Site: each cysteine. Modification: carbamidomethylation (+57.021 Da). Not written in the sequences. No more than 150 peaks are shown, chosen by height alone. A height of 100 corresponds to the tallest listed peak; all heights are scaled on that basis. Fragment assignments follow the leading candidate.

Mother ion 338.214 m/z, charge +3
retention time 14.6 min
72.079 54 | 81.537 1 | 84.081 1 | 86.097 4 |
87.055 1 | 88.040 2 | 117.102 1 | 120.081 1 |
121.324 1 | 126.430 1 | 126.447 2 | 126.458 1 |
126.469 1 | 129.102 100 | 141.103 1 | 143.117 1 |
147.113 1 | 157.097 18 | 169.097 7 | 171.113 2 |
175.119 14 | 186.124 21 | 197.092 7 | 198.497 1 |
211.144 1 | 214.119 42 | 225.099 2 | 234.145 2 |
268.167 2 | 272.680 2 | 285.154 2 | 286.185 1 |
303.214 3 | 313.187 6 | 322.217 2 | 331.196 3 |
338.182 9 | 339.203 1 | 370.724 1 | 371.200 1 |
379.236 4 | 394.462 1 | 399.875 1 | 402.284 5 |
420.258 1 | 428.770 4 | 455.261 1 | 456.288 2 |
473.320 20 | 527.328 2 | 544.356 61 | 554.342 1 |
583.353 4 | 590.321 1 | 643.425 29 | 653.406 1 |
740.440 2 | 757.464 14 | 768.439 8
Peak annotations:
- 175.119: y1 +R
- 303.214: y2 +K
- 402.284: y3 +V
- 473.320: y4 +A
- 544.356: y5 +A
- 272.680: y5++
- 643.425: y6 +V
- 322.217: y6++
- 757.464: y7 +N
- 379.236: y7++
- 428.770: y8++ +V
- 157.097: b2 +GV
- 286.185: y2-NH3
- 456.288: y4-NH3
- 527.328: y5-NH3
- 740.440: y7-NH3
- 370.724: y7-NH3++
- 420.258: y8-NH3++
- 129.102: a2
- 143.117: internal VA-CO
- 171.113: internal VA
- 186.124: internal VN-CO
- 214.119: internal VN
- 285.154: internal NVA
- 313.187: internal VVN
- 72.079: V immonium
- 84.081: K-NH3 immonium
- 87.055: N immonium
Leading candidate: GVVNVAAVKR
ID confidence: firm
Mods: none; Bond coverage: 8 of 9; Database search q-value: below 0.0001; Protein match: Vacuolar protein sorting/targeting protein 10 (SMACR_04327, A0A8S9A505); Residues: 246-255; Protein's organism: Sordaria macrospora; Precursor neutral mass: 1011.620 Da; Order not fixed by the main ion series: G1-V2

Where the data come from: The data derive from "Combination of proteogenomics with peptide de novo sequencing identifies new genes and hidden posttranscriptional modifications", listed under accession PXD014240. The sample is from Sordaria macrospora. Protease used: trypsin.